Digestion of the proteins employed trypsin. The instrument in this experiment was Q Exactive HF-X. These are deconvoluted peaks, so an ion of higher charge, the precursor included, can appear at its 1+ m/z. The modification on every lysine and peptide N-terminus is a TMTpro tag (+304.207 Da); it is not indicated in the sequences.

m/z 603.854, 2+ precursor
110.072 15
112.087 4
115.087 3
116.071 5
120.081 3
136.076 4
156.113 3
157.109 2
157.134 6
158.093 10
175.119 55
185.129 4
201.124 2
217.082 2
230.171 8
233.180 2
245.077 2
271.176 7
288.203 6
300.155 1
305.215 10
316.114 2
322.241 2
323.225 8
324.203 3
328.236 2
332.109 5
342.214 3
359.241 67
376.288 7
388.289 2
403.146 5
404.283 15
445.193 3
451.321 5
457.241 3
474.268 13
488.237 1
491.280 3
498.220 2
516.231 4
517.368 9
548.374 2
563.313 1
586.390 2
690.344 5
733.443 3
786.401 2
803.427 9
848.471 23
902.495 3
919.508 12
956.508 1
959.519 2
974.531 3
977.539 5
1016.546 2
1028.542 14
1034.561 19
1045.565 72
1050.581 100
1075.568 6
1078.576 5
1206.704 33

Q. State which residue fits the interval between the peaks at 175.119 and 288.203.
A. The match is leucine or isoleucine (L/I): gap 113.084, residue mass 113.084.

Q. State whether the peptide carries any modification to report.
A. No, nothing to report.

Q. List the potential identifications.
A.
#1 VLSEDAIR (confident)

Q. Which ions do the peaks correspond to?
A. Imm-R-NH3 112.087, y1-H2O 157.109, y1-NH3 158.093, y1 175.119, y2-NH3 271.176, y2 288.203, internal DAI 300.155, whole tag 305.215, internal EDA 316.114, internal SED 332.109, y3-NH3 342.214, y3 359.241, a1 376.288, internal SEDA 403.146, b1 404.283, internal LSED 445.193, y4-NH3 457.241, y4 474.268, b2 517.368, b3-H2O 586.390, y6 690.344, b4 733.443, y7-NH3 786.401, y7 803.427, b5 848.471, b6 919.508, parent 1206.704

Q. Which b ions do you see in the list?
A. b1, b2, b4, b5 and b6.

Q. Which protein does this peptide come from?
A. Thymidylate kinase (DTYMK, P23919), residues 193 to 200.

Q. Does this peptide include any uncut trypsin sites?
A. No missed sites.